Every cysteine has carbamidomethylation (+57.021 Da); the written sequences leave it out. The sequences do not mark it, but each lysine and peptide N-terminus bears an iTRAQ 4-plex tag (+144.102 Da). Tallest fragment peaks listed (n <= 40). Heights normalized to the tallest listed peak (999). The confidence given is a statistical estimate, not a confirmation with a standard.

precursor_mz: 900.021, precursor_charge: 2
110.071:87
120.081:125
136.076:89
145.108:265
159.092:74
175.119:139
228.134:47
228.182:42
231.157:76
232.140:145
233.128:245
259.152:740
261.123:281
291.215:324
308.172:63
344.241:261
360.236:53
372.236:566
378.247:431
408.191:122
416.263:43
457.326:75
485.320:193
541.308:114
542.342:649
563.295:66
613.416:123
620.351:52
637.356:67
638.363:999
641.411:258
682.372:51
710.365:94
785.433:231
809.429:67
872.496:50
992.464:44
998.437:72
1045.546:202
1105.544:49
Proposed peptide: NIIGVIPYFPYSK
Posterior probability: 0.99
Other possibilities: none close
Modified residues: only the fixed ones; Calculated monoisotopic mass: 1798.0273 Da; Matched intensity: 84%; Bonds covered: 11 of 12; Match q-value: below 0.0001; Neutral mass: 1798.027 Da
Matched peaks: 291.215 y1 +K, 378.247 y2 +S, 541.308 y3 +Y, 638.363 y4 +P, 785.433 y5 +F, 1045.546 y7 +PY, 259.152 b1 +N, 372.236 b2 +I, 485.320 b3 +I, 542.342 b4 +G, 641.411 b5 +V, 360.236 y2-H2O, 620.351 y4-H2O, 231.157 a1, 344.241 a2, 457.326 a3, 613.416 a5, 233.128 int PY-CO, 261.123 int PY, 408.191 int PYF, 120.081 imm(F), 136.076 imm(Y), 145.108 intact tag

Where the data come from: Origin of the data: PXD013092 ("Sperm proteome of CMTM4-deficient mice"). Sample species: Mus musculus. The sample: material: sperm; itraq mix: Cmtm4 knockout and wild type. Proteins were proteolysed with trypsin. Spectra were acquired on Q Exactive.